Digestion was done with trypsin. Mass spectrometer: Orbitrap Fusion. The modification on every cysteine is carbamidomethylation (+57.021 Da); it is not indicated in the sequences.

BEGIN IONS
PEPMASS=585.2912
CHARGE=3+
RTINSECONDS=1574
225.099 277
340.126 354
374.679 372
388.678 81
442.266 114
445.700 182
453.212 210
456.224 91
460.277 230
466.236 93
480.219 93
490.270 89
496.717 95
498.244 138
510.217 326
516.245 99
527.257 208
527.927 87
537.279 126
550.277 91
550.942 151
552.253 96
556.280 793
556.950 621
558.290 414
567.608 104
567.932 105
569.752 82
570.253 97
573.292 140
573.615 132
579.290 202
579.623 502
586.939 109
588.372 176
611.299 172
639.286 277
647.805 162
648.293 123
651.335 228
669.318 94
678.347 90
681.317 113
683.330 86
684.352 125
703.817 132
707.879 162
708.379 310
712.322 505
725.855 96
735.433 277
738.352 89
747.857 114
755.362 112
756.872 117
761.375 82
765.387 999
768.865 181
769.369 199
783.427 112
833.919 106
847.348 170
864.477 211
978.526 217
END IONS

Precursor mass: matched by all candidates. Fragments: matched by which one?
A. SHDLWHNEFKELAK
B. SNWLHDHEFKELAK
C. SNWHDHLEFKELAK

Candidate A, SHDLWHNEFKELAK. The b and y ions that match come to 20 for A, 10 for B and 10 for C.

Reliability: 0.99
Fragment annotation:
y(4)	460.277
y(5)	588.372
y(6)	735.433
y(7)	864.477
y(8)	978.526
y(9)++	558.290
y(10)++	651.335
y(11)++	707.879
y(12)++	765.387
y(13)++	833.919
y(13)+++	556.280
b(2)	225.099
b(3)	340.126
b(4)	453.212
b(5)	639.286
b(6)++	388.678
b(7)++	445.700
b(8)++	510.217
b(10)++	647.805
b(11)++	712.322
b(12)++	768.865
y(4)-H2O	442.266
y(12)-NH3++	756.872
b(11)-NH3++	703.817
prec-H2O+++	579.290
prec-NH3+++	579.623
int HDLW	552.253
b(12)++ isotope	769.369